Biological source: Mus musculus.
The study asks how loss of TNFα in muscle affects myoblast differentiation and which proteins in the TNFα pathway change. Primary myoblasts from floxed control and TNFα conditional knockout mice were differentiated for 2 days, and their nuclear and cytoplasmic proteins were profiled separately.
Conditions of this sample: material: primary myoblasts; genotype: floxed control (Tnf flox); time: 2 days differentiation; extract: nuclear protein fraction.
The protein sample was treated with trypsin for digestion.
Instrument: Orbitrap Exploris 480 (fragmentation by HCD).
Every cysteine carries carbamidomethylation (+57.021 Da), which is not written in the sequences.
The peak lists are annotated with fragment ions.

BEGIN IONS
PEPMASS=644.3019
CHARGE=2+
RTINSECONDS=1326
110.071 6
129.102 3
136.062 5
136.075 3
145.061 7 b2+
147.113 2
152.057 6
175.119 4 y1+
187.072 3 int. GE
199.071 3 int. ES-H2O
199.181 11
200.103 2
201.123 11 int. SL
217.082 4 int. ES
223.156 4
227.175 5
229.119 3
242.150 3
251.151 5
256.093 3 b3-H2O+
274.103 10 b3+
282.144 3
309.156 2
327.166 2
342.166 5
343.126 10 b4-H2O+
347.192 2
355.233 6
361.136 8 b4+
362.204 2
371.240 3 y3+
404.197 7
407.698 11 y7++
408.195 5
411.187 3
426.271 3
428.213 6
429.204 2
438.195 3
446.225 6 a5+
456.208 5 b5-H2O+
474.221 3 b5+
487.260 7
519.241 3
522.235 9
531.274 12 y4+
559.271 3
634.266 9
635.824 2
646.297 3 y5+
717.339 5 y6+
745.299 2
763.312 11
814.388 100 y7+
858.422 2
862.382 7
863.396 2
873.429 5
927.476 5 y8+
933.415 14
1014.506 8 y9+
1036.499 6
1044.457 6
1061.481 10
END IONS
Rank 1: SGESLPADCPVR
Confidence: very high
Modifications: only the fixed ones
Monoisotopic mass: 1286.5925 Da
Error: -2.5 ppm
Explained intensity: 52%
Protein: E3 ubiquitin-protein ligase RNF213 (Rnf213, E9Q555)
Protein positions: 578-589
Organism: Mus musculus
Order not shown by the fragments: S1-G2, P10-V11